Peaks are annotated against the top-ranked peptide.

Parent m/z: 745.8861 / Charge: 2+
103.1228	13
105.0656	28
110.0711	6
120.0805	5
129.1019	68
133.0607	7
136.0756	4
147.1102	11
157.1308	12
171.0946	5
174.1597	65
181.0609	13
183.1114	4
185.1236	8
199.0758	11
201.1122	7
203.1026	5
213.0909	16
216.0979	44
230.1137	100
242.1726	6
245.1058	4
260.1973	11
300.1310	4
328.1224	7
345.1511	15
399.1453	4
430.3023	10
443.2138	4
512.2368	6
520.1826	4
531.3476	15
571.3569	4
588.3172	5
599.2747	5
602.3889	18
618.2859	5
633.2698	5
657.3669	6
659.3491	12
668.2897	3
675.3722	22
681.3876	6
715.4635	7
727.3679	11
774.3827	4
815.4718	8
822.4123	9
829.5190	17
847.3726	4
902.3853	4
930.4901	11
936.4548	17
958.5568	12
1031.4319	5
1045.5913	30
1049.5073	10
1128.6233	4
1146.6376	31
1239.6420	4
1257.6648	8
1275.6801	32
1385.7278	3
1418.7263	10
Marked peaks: 129.1019 y1-H2O, 147.1102 y1, 216.0979 b2, 230.1137 internal ATG, 260.1973 y2, 430.3023 y4, 531.3476 y5, 602.3889 y6, 715.4635 y7, 829.5190 y8, 958.5568 y9, 1045.5913 y10, 1128.6233 y11-H2O, 1146.6376 y11, 1257.6648 y12-H2O, 1275.6801 y12, 1385.7278 y13-H2O
What it could be:
1) SQETSENLATGILK: 99%
Mods: none
Formula: C62H107N17O25
Monoisotopic mass: 1489.7624 Da
Mass error: -3.2 ppm
Bonds covered: 11 of 13
Observed mass: 1489.758 Da
Order not fixed by the main ion series: S1-Q2, G11-I12

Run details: Proteins were cut into peptides with trypsin.